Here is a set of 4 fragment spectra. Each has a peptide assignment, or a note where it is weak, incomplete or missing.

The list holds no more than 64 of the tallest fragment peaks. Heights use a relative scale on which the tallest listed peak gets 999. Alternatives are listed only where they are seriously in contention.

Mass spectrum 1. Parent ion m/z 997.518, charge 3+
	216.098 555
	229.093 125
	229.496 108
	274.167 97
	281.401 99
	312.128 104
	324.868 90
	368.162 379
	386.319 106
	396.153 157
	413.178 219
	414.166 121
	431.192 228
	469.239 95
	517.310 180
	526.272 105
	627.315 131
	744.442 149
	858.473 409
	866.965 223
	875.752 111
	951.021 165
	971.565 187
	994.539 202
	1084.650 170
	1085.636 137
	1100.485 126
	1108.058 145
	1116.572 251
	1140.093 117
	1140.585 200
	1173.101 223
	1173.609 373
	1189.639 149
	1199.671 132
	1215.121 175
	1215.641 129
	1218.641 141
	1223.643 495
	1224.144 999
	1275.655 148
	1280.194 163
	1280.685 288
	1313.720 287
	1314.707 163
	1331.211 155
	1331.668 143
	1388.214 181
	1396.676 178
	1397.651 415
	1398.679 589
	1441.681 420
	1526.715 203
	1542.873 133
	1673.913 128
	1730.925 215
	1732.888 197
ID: TNNTLTIEDSGIGMTKNDLINNLGTIAR as its M+1 isotope
Certainty: near certain, 99%
Other possibilities: none found
Labelled peaks: 1224.144 is y23 2+ isotope, 216.098 is b2, 1223.643 is y23 2+, 858.473 is y8, 1173.609 is y22 2+ isotope, 1280.685 is y24 2+ isotope, 1313.720 is y12, 1116.572 is y21 2+, 431.192 is b4, 1173.101 is y22 2+, 413.178 is b4-H2O, 1730.925 is y16, 994.539 is y19 2+, 971.565 is y9, 517.310 is y5, 1215.121 is y23-NH3 2+, 1084.650 is y10, 951.021 is y18 2+, 1280.194 is y24 2+, 744.442 is y7, 1108.058 is y21-NH3 2+, 1542.873 is y14, 1199.671 is y11, 627.315 is b6-H2O, 1673.913 is y15, 229.093 is NN internal, 414.166 is b4-NH3, 526.272 is b5-H2O, 312.128 is b3-H2O

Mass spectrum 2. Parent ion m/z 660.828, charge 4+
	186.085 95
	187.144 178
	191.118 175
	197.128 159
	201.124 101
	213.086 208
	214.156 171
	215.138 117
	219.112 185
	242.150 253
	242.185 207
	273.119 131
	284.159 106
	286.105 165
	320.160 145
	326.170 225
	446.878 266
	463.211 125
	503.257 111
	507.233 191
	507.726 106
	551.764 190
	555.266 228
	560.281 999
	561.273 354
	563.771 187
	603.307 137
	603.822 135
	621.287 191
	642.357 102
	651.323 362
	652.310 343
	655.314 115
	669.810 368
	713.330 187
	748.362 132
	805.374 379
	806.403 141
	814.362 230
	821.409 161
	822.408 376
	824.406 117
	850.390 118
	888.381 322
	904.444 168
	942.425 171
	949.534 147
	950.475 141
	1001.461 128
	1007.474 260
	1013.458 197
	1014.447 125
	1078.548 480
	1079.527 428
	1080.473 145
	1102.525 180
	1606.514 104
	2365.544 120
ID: TAEIKVSIDEQSPDIAQC(+57.02)VHENR as its M+1 isotope
Certainty: very likely, 90%
Other possibilities: none found
Labelled peaks: 822.408 is b22 3+, 669.810 is y11 2+, 651.323 is b12 2+, 446.878 is y11 3+, 814.362 is y6, 555.266 is y4, 326.170 is PDI internal, 1013.458 is y8, 621.287 is y10 2+, 507.233 is y8 2+, 563.771 is y9 2+, 713.330 is y12 2+, 1102.525 is b20-H2O 2+, 942.425 is y7, 904.444 is b17-H2O 2+, 748.362 is b14-H2O 2+

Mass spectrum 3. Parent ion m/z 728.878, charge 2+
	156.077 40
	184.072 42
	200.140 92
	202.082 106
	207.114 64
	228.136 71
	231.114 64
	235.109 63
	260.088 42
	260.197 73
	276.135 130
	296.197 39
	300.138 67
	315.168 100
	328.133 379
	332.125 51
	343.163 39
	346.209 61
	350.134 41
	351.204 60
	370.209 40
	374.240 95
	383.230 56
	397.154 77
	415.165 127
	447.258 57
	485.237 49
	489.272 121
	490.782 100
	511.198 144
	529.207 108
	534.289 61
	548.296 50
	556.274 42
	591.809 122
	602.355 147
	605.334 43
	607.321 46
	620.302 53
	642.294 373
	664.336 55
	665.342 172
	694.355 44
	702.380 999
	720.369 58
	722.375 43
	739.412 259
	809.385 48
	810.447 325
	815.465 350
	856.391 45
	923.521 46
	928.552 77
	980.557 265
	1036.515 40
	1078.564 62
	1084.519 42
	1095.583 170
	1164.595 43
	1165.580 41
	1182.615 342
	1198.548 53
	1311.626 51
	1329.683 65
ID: C(+39.99)ALSNIIPASTGAAK
Certainty: likely, 70%
Other possibilities: other (long shot, 30%)
Labelled peaks: 702.380 is y8, 328.133 is b3, 642.294 is b6, 815.465 is y9, 511.198 is b5-H2O, 415.165 is b4, 529.207 is b5, 202.082 is SN internal, 315.168 is LSN internal, 200.140 is y2-H2O, 928.552 is y10, 397.154 is b4-H2O, 228.136 is NI internal, 300.138 is a3, 346.209 is y4, 534.289 is y6, 720.369 is parent-NH3 2+, 447.258 is y5, 485.237 is PASTGA internal, 605.334 is y7, 184.072 is SN-H2O internal

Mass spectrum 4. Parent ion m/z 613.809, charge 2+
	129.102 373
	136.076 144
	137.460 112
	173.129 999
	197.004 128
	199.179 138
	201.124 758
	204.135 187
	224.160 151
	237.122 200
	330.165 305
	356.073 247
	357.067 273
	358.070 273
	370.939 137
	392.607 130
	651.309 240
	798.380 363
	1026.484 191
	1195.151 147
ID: SIEVFGQFN(+0.98)GK
Certainty: very likely, 95%
Other possibilities: none found
Labelled peaks: 173.129 is a2, 201.124 is b2, 129.102 is y1-H2O, 798.380 is y7, 330.165 is b3, 651.309 is y6, 1026.484 is y9, 204.135 is y2

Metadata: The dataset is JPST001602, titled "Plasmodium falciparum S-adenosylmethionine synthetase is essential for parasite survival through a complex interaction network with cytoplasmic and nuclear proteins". Proteins were proteolysed with trypsin. Fragmentation type: HCD.